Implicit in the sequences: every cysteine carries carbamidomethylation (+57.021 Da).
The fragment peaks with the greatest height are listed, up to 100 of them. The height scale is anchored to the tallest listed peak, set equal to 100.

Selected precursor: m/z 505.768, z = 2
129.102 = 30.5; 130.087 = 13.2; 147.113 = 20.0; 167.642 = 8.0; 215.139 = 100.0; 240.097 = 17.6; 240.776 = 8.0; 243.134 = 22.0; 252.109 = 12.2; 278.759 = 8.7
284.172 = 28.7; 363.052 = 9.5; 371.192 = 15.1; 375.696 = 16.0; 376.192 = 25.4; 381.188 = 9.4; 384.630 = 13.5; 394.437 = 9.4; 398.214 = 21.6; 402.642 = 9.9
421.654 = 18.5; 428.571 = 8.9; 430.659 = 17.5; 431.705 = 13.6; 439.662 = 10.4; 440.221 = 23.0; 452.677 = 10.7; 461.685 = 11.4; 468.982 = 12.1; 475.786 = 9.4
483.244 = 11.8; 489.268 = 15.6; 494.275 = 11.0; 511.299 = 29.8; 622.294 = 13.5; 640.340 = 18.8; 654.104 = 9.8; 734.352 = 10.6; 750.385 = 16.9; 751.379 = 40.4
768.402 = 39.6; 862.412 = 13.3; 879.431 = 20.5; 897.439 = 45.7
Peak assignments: y1 (147.113); y2 (284.172); y3 (398.214); y4 (511.299); y5 (640.340); y6 (768.402); y7 (897.439); b2 (243.134); b3 (371.192); y1-H2O (129.102); y1-NH3 (130.087); y3-NH3 (381.188); y4-NH3 (494.275); y6-H2O (750.385); y6-NH3 (751.379); y6-H2O++ (375.696); y6-NH3++ (376.192); y7-H2O (879.431); y7-H2O++ (440.221); a2 (215.139); internal NH (252.109)
Proposed sequence: LEQELNHK 0.99
Calculated monoisotopic mass: 1009.5193 Da
Intensity explained: 67%
Bonds covered: 7 of 7
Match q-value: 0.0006
Source protein: Liprin-alpha-1 isoform X1 (LOC113500255, A0A7E5W8E7)
Protein's organism: Trichoplusia ni
Observed mass: 1009.521 Da

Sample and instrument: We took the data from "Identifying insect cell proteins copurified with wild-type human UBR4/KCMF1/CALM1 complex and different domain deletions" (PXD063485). Taxon: Trichoplusia ni. Conditions of this sample: strain: High Five cells; material: purified recombinant human UBR4/KCMF1/CALM1 complex with copurified insect proteins; extract: HisTrap affinity and size-exclusion purification. Enzymatic digestion was performed using trypsin. Instrument and fragmentation method: Orbitrap Exploris 480, HCD.